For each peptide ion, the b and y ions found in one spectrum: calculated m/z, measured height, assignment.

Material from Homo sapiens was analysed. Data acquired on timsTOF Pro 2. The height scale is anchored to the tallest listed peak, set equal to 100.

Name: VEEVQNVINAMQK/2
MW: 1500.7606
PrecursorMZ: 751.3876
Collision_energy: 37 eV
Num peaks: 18
229.118 81 b2
275.171 75 y2
358.161 76 b3
406.212 90 y3
457.229 63 b4
477.249 64 y4
585.288 51 b5
591.292 56 y5
699.331 97 b6
704.376 100 y6
798.399 44 b7
803.444 81 y7
911.483 47 b8
917.487 87 y8
1025.526 45 b9
1045.546 28 y9
1096.563 55 b10
1144.614 53 y10

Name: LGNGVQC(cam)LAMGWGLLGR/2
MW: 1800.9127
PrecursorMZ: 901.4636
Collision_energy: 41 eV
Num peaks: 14
345.224 68 y3
441.246 54 b5
458.309 62 y4
515.330 51 y5
701.409 61 y6
758.431 58 y7
842.419 27 b8
889.471 100 y8
913.456 70 b9
960.508 23 y9
1073.592 48 y10
1101.518 88 b11
1361.682 42 y12
1517.772 27 y14

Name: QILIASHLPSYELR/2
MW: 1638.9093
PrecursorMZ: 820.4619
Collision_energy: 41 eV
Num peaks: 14
242.150 68 b2
288.203 50 y2
355.234 47 b3
417.246 47 y3
468.318 34 b4
539.355 26 b5
626.387 25 b6
763.446 40 b7
764.394 100 y6
876.530 9 b8
877.478 70 y7
1014.537 52 y8
1101.569 36 y9
1172.606 34 y10

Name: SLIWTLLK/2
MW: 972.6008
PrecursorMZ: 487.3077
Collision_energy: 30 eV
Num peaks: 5
314.207 42 b3
474.329 38 y4
601.334 25 b5
660.408 100 y5
773.492 58 y6

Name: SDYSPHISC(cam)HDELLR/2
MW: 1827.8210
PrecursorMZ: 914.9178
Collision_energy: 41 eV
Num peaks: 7
530.330 100 y4
687.273 9 b6
800.357 96 b7
942.446 92 y7
1029.478 65 y8
1184.479 83 b10
1279.621 70 y10

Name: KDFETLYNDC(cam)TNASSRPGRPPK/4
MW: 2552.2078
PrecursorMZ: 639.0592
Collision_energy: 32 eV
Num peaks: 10
491.283 75 y9^2+
526.802 89 y10^2+
621.288 55 b5
634.347 55 y12^2+
714.362 100 y13^2+
734.372 63 b6
751.317 88 b12^2+
771.876 89 y14^2+
828.897 77 y15^2+
897.435 70 b7

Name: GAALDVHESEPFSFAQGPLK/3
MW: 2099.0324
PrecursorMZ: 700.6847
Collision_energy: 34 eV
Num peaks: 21
414.271 52 y4
428.214 54 b5
527.282 36 b6
542.330 50 y5
546.298 48 y10^2+
553.759 7 b11^2+
613.367 100 y6
664.341 42 b7
670.810 31 b13^2+
760.435 64 y7
787.386 34 y14^2+
793.384 34 b8
836.920 43 y15^2+
847.467 49 y8
872.402 79 b17^2+
986.494 44 y18^2+
994.536 29 y9
1009.458 26 b10
1091.588 45 y10
1307.663 39 y12
1436.706 9 y13